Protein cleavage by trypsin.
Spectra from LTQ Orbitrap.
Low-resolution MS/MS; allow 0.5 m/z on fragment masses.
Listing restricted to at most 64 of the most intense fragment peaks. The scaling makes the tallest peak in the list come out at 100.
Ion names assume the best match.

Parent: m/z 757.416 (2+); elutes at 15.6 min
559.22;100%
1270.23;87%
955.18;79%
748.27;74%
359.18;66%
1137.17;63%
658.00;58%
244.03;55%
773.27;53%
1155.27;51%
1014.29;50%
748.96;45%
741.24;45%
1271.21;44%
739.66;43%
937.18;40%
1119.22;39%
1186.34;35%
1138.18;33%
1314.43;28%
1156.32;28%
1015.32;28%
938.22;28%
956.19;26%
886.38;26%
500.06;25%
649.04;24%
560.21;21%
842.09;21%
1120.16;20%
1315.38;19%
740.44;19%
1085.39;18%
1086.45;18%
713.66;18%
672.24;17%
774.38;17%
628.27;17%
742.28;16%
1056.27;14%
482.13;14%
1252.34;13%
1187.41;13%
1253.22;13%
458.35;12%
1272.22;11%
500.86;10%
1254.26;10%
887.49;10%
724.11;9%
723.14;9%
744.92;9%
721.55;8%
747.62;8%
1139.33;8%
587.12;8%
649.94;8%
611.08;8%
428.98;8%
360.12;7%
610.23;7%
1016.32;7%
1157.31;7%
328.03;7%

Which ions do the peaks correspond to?
y5 559.22 | b12 1270.23 | b9 955.18 | parent-H2O^2 748.27 | y3 359.18 | y12^2 658.00 | y2 244.03 | y7 773.27 | b11 1155.27 | y9 1014.29 | b7 741.24 | b12 M+1 1271.21 | y11 1186.34 | y12 1314.43 | b11 M+1 1156.32 | y9 M+1 1015.32 | b9 M+1 956.19 | y8 886.38 | b5 500.06 | y5 M+1 560.21 | b8 842.09 | y12 M+1 1315.38 | y10 1085.39 | y6 672.24 | y7 M+1 774.38 | b6 628.27 | b7 M+1 742.28 | b10 1056.27 | b5-H2O 482.13 | b12-H2O 1252.34 | y11 M+1 1187.41 | b12-H2O M+1 1253.22 | y8 M+1 887.49 | b7-NH3 724.11 | b7-H2O 723.14 | b6-NH3 611.08 | b4 428.98 | y3 M+1 360.12 | b6-H2O 610.23 | b3 328.03

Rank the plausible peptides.
- AQQTAQITITVDPK, probability 0.99

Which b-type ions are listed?
b3, b4, b5, b6, b7, b8, b9, b10, b11 and b12.